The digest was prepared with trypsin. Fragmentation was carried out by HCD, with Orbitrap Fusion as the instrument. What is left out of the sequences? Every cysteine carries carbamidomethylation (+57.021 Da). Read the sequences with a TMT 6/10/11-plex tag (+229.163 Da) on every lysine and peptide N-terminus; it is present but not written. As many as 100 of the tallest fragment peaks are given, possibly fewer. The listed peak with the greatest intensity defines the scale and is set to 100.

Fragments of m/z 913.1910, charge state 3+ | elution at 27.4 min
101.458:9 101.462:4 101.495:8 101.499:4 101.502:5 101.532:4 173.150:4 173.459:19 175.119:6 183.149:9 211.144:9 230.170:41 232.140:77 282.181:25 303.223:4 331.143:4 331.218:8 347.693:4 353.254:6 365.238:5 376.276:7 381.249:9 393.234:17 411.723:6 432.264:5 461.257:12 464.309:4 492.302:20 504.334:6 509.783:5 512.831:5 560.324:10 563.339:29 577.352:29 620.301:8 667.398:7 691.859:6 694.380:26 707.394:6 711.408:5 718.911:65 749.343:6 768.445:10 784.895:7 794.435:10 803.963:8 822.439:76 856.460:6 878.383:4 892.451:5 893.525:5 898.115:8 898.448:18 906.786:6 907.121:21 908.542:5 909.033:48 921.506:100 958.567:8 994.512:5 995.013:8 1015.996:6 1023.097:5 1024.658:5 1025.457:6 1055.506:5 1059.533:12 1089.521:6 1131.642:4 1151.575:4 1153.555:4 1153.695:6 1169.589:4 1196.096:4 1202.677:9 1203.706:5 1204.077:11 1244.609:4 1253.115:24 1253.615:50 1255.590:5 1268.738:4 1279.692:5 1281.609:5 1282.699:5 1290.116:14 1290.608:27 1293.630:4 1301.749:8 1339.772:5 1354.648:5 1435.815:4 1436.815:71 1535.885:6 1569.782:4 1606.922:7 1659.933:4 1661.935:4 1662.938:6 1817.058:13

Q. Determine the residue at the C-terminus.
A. Lysine, i.e. K.

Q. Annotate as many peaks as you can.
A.
- y_1 +K, 376.276
- y_2 +Q, 504.334
- y_3 +Y, 667.398
- y_4 +K, 1024.658
- y_4 2+, 512.831
- y_5 +E, 1153.695
- y_5 2+, 577.352
- y_7 +AD, 1339.772
- y_8 +P, 1436.815
- y_8 2+, 718.911
- y_9 +V, 1535.885
- y_9 2+, 768.445
- y_10 +A, 1606.922
- y_10 2+, 803.963
- y_12 +PI, 1817.058
- y_12 2+, 909.033
- y_13 2+ +V, 958.567
- b_1 +Y, 393.234
- b_2 +V, 492.302
- b_3 +A, 563.339
- b_4 +M, 694.380
- b_5 +Q, 822.439
- b_6 +V, 921.506
- b_8 +PI, 1131.642
- b_9 +A, 1202.677
- b_10 +V, 1301.749
- a_1, 365.238
- a_2, 464.309
- internal-PI-CO, 183.149
- internal-PI, 211.144
- internal-PIA, 282.181
- internal-AMQ, 331.143
- internal-VPIA, 381.249
- intact tag, 230.170

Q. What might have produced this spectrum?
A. YVAMQVPIAVPADEKYQK - 99%
Probable co-eluting peptide: TTQFSCTLGEKFEETTADGR/3 at m/z 912.79, with y_1 175.119, y_2 232.140, b_2 432.264, b_3 560.324, y_6 620.301, b_4 707.394, y_7 749.343, y_8 878.383, y_9 1025.457, b_7 1055.506, b_10 1354.648